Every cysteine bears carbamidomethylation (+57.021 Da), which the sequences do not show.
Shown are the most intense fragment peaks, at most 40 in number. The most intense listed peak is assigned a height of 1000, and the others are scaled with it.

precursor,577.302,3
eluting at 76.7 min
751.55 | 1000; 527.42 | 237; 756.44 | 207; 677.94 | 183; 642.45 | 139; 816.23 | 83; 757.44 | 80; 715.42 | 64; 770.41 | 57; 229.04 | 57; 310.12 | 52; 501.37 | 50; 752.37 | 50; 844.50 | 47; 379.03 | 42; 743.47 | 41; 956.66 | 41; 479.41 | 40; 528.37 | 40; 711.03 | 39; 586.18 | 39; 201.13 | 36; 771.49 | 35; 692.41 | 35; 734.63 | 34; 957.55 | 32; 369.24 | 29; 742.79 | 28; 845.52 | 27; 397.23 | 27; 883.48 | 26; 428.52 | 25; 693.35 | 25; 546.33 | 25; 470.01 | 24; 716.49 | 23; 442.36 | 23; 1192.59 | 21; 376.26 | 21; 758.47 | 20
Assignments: 201.13 a(2), 229.04 b(2), 310.12 y(2), 376.26 b(3), 442.36 b(8)-H2O²⁺, 642.45 y(11)²⁺, 677.94 y(12)²⁺, 692.41 y(6), 711.03 b(13)²⁺, 751.55 y(13)²⁺, 770.41 b(7)-H2O, 771.49 b(7)-H2O M+1, 816.23 y(14)²⁺, 883.48 b(8)-H2O, 1192.59 b(11)
Best candidate: VEFALNNLHPGLDYK
Certainty: 99%
Modified residues: none
Molecular formula: C80H120N20O23
Share of listed intensity explained: 58%
Bonds covered: 7 of 14
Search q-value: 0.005
Source protein: DUF1410 domain-containing protein (mhp447, Q600K8)
Protein positions: 238-252
Species: Mesomycoplasma hyopneumoniae
Order not fixed by the main ion series: L5-H9, P10-G11, L12-D13, Y14-K15

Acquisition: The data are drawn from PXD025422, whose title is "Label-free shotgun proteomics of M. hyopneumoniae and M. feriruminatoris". Organisms in this study: Mesomycoplasma hyopneumoniae 232 and Mycoplasma feriruminatoris. Recorded for this sample: strain: 232; material: cells; medium: Hayflick medium without glucose with 0.5% sodium pyruvate; time: 48 h growth. The protein sample was treated with trypsin for digestion. The mass spectrometer used was LTQ Orbitrap Velos, with CID as the fragmentation method. Expect fragment mass errors of up to 0.5 m/z.